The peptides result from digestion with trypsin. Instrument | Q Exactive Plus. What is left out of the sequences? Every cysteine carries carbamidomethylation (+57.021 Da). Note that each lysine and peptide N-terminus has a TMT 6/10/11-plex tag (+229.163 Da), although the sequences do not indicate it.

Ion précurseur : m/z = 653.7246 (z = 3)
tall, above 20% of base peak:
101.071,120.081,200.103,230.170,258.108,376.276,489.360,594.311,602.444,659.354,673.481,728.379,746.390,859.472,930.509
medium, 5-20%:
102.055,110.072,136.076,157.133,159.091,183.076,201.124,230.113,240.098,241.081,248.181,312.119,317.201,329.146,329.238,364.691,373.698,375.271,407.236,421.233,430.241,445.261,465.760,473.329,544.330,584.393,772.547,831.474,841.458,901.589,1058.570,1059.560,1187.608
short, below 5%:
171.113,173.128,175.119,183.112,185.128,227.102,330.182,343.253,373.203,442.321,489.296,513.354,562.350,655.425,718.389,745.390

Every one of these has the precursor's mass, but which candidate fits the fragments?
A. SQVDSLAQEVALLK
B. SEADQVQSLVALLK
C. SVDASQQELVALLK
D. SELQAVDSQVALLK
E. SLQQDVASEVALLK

Chosen: A (SQVDSLAQEVALLK). Ion matches (b and y): 15 for A, 7 for B, 7 for C, 8 for D and 9 for E.

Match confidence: 0.99
Peak annotations: 101.071 (Q immonium), 102.055 (E immonium), 157.133 (int LA-CO), 171.113 (int VA), 173.128 (int SL-CO), 183.112 (int SL-H2O), 185.128 (int LA), 200.103 (int AQ), 201.124 (int SL), 230.113 (int QE-CO), 230.170 (cleaved tag), 240.098 (int QE-H2O), 258.108 (int QE), 317.201 (b1), 329.146 (int AQE), 376.276 (y1), 445.261 (b2), 489.360 (y2), 544.330 (b3), 602.444 (y3), 659.354 (b4), 673.481 (y4), 718.389 (a5), 728.379 (b5-H2O), 746.390 (b5), 772.547 (y5), 831.474 (a6), 841.458 (b6-H2O), 859.472 (b6), 901.589 (y6), 930.509 (b7), 1058.570 (b8), 1187.608 (b9)